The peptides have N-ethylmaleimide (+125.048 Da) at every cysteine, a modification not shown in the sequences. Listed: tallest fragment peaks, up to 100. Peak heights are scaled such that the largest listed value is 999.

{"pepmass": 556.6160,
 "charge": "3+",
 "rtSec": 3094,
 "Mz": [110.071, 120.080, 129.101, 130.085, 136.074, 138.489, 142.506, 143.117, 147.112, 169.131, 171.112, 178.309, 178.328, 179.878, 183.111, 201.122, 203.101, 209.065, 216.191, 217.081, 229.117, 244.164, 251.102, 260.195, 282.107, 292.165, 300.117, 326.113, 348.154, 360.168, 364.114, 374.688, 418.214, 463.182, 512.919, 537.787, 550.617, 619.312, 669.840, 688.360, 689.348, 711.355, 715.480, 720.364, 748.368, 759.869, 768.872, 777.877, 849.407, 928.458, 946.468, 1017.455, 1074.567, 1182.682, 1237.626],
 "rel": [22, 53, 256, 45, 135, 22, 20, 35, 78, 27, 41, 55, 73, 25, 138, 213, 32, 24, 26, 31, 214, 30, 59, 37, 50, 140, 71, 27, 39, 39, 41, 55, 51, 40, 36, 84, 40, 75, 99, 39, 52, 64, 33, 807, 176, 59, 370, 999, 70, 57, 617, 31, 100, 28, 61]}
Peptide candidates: {"IDTTYKPTPCYIK": "99%"}
Molecular formula: C77H118N16O23S | Monoisotopic mass: 1666.8276 Da | Mass error: -0.9 ppm | Matched intensity: 79% | Cleavages seen: 10 of 12 | Order not shown by the fragments: P9-Y11
Peak annotations: 147.112 = y1 | 260.195 = y2 | 748.368 = y5 | 374.688 = y5^2 | 849.407 = y6 | 946.468 = y7 | 1074.567 = y8 | 537.787 = y8^2 | 1237.626 = y9 | 619.312 = y9^2 | 669.840 = y10^2 | 720.364 = y11^2 | 777.877 = y12^2 | 229.117 = b2 | 129.101 = y1-18 | 130.085 = y1-17 | 928.458 = y7-18 | 711.355 = y11-18^2 | 768.872 = y12-18^2 | 201.122 = a2 | 550.617 = prec-18^3 | 203.101 = int(TT) | 217.081 = int(DT) | 292.165 = int(YK) | 136.074 = imm. Y

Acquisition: The study covers Yarrowia lipolytica and Rhodotorula toruloides. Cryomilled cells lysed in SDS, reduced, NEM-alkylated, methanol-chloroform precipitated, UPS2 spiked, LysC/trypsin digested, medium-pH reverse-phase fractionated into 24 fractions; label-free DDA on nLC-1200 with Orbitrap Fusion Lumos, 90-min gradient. The sample: strain: IFO0880; material: cells; method: label-free data-dependent acquisition, Orbitrap Fusion Lumos. Digested with trypsin. Frag. method: HCD.